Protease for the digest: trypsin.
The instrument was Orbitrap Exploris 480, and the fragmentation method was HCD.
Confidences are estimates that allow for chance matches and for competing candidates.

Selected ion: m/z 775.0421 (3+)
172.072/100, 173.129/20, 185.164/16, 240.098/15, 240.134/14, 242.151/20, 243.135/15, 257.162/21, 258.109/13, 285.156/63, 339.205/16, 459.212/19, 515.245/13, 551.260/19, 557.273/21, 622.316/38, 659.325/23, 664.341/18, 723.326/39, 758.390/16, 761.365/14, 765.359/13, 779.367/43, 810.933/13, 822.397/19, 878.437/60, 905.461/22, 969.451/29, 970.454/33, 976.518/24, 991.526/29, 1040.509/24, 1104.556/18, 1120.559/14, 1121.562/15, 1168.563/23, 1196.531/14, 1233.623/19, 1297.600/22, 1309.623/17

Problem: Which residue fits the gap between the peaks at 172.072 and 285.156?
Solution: Measured gap 113.084 versus residue mass 113.084: a match to leucine or isoleucine (L/I).

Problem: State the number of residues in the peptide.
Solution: It contains 20 residues.

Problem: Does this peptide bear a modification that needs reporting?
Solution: Yes. Reportable: oxidation on M19.

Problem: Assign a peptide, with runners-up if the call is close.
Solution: GNLVSIENAQEQAFVTYHM(+15.99)R (near certain, 99%)

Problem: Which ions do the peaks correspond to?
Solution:
y3: 459.212
y5: 723.326
y6: 822.397
y7: 969.451
y8: 1040.509
y9: 1168.563
y10: 1297.600
y16^2+: 970.454
b2: 172.072
b3: 285.156
y5-CH4SO: 659.325
y6-CH4SO: 758.390
y7-CH4SO: 905.461
y9-CH4SO: 1104.556
a3: 257.162

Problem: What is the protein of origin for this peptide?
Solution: Macrophage mannose receptor 1 (Mrc1, Q61830), residues 981 to 1000.

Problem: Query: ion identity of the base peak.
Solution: You are looking at b2 at m/z 172.072, which corresponds to the first 2 residues (GN), charge 1+.

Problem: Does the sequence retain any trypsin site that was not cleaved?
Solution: No site was missed.